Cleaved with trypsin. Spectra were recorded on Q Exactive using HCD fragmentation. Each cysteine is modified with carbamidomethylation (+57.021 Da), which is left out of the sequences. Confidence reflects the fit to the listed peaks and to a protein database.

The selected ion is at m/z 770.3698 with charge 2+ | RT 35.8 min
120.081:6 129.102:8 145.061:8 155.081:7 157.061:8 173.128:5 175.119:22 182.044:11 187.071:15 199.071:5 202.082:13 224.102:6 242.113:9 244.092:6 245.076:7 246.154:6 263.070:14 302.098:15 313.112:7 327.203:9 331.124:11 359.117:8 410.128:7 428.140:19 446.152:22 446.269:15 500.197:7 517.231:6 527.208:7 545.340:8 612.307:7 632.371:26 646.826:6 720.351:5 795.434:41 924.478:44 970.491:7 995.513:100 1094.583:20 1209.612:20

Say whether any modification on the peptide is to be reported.
No modification to report.

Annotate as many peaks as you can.
y1	175.119
y2	246.154
y4	446.269
y5	545.340
y6	632.371
y7	795.434
y8	924.478
y9	995.513
y10	1094.583
y11	1209.612
b2	145.061
b3	202.082
b4	331.124
b5	446.152
b4-18	313.112
b5-18	428.140
b6-18	527.208
int GE	187.071
int GGE	244.092
int ED	245.076
int GED	302.098
int GGED	359.117

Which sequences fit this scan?
SGGEDVAEYSVSLAR (confident)

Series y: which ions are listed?
y1, y2, y4, y5, y6, y7, y8, y9, y10 and y11.

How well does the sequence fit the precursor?
m/z (calc) = 770.3679; error = +2.5 ppm.

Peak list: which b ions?
b2, b3, b4 and b5.

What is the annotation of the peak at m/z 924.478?
m/z 924.478 represents y8, namely the last 8 residues (EYSVSLAR), charge 1+.